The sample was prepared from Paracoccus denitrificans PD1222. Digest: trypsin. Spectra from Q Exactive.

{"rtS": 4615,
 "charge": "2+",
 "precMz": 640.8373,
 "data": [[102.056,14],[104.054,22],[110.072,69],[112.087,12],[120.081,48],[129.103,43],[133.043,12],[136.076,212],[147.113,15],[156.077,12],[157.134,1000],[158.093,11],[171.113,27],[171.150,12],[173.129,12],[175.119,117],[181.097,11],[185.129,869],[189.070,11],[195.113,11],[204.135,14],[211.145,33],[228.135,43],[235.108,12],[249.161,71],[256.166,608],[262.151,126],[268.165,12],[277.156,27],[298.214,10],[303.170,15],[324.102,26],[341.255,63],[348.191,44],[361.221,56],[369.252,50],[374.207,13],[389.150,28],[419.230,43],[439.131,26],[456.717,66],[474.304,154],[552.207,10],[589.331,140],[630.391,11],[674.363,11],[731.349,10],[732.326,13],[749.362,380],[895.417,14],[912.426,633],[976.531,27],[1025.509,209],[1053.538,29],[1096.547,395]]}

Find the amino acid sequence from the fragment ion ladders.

With a charge of 2+, the precursor at m/z 640.8373 amounts to 1279.660 Da as a neutral molecule.

The y-ion series, read from the C-terminus, with a start of 19.018 (water plus a proton):
y1 175.119: +156.101 = R
y2 262.151: +87.032 = S
y3 361.221: +99.070 = V
y4 474.304: +113.083 = L/I
y5 589.331: +115.027 = D
y6 749.362: +160.031 = C(+57.02)
y7 912.426: +163.064 = Y
y8 1025.509: +113.083 = L/I
y9 1096.547: +71.038 = A
MH+ exceeds the last y ion by 184.12, corresponding to a gap consistent with A + L/I

The b series goes from the N-terminus, and its starting value is a proton (1.007):
b2 185.129: +184.122 = a gap consistent with A + L/I
b3 256.166: +71.037 = A
b4 369.252: +113.086 = L/I

Result: <184.122>ALYC(+57.02)DLVSR, incomplete where a mass is shown. Mass does not tell L from I, so L stands for either.

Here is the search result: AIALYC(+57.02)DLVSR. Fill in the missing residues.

Gap 184.122 -> AI (184.121)
Calculated mass 1279.659 Da; observed 1279.660 Da.

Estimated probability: 0.99
Assigned peaks:
ion	m/z
immonium R-NH3	112.087
immonium C(cam)	133.043
immonium Y	136.076
a2	157.134
y1-NH3	158.093
y1	175.119
b2	185.129
internal-LY-CO	249.161
b3	256.166
y2	262.151
internal-LY	277.156
internal-IAL	298.214
internal-YC(+57.02)	324.102
a4	341.255
internal-ALY	348.191
y3	361.221
b4	369.252
internal-C(+57.02)DL	389.150
internal-YC(+57.02)D	439.131
y7^2+	456.717
y4	474.304
y5	589.331
y6-H2O	731.349
y6	749.362
y7	912.426
y8	1025.509
y9	1096.547